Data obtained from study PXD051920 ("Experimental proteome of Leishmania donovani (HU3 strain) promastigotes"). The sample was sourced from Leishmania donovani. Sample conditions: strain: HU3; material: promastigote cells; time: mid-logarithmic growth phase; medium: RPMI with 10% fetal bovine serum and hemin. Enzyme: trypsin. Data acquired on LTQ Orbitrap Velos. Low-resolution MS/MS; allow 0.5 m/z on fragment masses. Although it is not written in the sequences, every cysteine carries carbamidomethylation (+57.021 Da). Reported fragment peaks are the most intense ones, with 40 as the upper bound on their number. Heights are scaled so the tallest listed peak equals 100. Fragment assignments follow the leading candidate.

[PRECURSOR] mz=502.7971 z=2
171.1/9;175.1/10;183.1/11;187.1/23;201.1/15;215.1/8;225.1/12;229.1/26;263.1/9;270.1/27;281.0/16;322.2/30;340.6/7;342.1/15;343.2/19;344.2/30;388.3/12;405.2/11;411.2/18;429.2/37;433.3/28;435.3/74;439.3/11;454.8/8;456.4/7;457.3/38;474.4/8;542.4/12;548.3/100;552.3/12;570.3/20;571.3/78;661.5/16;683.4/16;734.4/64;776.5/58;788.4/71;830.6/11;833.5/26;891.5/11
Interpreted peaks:
175.1: y1
322.2: y2
435.3: y3
548.3: y4
661.5: y5
776.5: y6
891.5: y7
229.1: b2
344.2: b3
457.3: b4
570.3: b5
683.4: b6
830.6: b7
439.3: b4-H2O
552.3: b5-H2O
201.1: a2
542.4: a5
Peptide call: LDDIILFR
Assignment confidence: confident
Other contenders: none found
Molecular formula: C47H77N11O13
Monoisotopic mass: 1003.5702 Da
Error: +9.4 ppm
Matched intensity: 48%